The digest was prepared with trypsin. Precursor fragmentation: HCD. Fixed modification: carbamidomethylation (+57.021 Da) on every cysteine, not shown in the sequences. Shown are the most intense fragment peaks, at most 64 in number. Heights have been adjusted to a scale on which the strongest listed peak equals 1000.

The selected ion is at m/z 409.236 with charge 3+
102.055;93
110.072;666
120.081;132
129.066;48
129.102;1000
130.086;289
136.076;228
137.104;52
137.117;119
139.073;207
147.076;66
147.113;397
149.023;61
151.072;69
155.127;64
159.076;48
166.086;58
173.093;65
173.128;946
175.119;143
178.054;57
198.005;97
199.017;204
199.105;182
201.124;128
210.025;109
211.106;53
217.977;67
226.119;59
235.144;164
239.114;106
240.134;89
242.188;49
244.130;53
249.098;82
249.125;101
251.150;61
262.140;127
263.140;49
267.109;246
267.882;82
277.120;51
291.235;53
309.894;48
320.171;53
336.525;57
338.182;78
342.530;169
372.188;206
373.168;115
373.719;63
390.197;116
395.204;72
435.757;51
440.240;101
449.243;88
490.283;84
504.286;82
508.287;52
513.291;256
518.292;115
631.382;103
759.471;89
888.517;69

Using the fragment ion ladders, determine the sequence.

Charge 3+ and m/z 409.236 put the neutral mass of the precursor at 1224.686 Da.

y series, reading in from the C-terminus, initial value water plus a proton (19.018):
y1 147.113: +128.095 = K
y2 262.140: +115.027 = D
y3 390.197: +128.057 = Q
y4 518.292: +128.095 = K
y5 631.382: +113.090 = L/I
y6 759.471: +128.089 = K
y7 888.517: +129.046 = E
End of the y ladder to MH+: 337.18 = a gap (residues unknown)

The b-ion series, read from the N-terminus, with a start of 1.007 (one proton):
b2 201.124: +200.117 = tentatively L/I + S, or T + V, order unknown
b3 338.182: +137.058 = H

Together the steps give [200.117 Da]HEKLKQDK, with each open stretch written as its mass. Any L could be I.

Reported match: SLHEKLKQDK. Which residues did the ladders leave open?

The gap of 200.117 is SL, calculated 200.116.
The whole peptide comes to 1224.683 Da, against 1224.686 measured.

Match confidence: 0.99
Ions assigned: 147.113 [y1], 262.140 [y2], 390.197 [y3], 518.292 [y4], 631.382 [y5], 759.471 [y6], 888.517 [y7], 513.291 [y8^2], 342.530 [y8^3], 201.124 [b2], 338.182 [b3], 129.102 [y1-18], 130.086 [y1-17], 244.130 [y2-18], 372.188 [y3-18], 373.168 [y3-17], 435.757 [y7-18^2], 504.286 [y8-18^2], 320.171 [b3-18], 173.128 [a2], 239.114 [int. HE-28], 242.188 [int. KL], 249.098 [int. HE-18], 251.150 [int. LH], 267.109 [int. HE], 395.204 [int. HEK], 508.287 [int. LHEK], 102.055 [immonium E], 110.072 [immonium H]